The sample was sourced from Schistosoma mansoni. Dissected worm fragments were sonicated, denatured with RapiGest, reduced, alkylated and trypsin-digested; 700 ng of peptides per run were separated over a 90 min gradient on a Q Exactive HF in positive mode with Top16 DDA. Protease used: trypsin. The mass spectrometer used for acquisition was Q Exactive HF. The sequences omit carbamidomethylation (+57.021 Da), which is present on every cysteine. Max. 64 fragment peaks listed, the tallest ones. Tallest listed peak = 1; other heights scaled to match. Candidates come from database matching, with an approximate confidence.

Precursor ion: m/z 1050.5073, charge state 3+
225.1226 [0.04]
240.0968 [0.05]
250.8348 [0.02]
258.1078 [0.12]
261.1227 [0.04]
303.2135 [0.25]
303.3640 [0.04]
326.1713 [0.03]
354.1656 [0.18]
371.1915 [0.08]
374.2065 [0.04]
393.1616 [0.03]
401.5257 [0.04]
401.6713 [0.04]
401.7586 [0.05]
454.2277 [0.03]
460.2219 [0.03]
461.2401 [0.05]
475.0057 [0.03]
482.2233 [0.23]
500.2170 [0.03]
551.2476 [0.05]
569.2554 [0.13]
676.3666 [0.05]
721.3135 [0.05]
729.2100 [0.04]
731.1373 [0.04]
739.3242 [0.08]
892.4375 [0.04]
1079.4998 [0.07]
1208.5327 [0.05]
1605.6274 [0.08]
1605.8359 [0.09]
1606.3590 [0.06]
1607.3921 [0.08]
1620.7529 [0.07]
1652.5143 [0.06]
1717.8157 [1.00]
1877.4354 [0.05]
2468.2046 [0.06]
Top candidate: [Gln->pyro-Glu]-QLEQSTSPYLSSKPPTTIEEENTTSDKR (90%)
Modifications: cyclisation to pyroglutamate on the N-terminus
Chemical formula: C133H213N35O53
Precursor mass error: -1.5 ppm
Matched intensity: 73%
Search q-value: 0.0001
Protein's organism: Schistosoma mansoni
Measured neutral mass: 3148.500 Da
Interpreted peaks:
b_2	225.12
int EQ-H2O	240.10
int EQ	258.11
int PY	261.12
y_2	303.21
a_3	326.17
b_3	354.17
int LEQ	371.19
int PYL	374.21
a_4	454.23
int SPYL	461.24
b_4	482.22
b_5-H2O	551.25
b_5	569.26
int PYLSSK	676.37
b_7-H2O	739.32
y_9	1079.50
y_10	1208.53
y_14	1620.75
y_15	1717.82